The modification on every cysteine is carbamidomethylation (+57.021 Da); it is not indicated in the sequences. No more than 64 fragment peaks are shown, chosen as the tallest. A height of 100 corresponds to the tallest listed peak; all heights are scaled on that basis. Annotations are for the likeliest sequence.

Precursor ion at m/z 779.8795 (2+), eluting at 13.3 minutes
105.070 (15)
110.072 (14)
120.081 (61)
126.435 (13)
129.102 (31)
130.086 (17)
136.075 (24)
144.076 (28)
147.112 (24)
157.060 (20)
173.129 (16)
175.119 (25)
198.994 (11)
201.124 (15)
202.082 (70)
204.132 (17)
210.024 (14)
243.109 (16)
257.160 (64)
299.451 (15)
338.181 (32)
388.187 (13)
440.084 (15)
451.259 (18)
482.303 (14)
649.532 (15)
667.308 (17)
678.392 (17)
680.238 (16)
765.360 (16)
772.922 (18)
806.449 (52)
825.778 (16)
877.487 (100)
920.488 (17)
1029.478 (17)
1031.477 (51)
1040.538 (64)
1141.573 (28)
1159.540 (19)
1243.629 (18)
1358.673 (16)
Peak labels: y(1) +R (175.119), y(2) +Y (338.181), y(5) +NLI (678.392), y(6) +Q (806.449), y(7) +A (877.487), b(2) +NS (202.082), Y immonium (136.075)
Plausible peptides:
1) NSDTTYAQNLIYR - 99%
Modifications: none
Molecular formula: C67H103N19O24
Monoisotopic mass: 1557.7423 Da
Mass error: +1.4 ppm
Intensity explained: 29%
Backbone bonds with an ion: 6 of 12
Neutral mass: 1557.744 Da
Residues the ladder does not order: N1-S2, D3-Y6, N9-I11

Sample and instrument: The study covers Dictyostelium discoideum and Salmonella enterica subsp. enterica serovar Typhimurium str. 14028S. Conditions of this sample: fraction: gel slice 2. The proteins had been digested by trypsin. These are HCD spectra acquired on Q Exactive.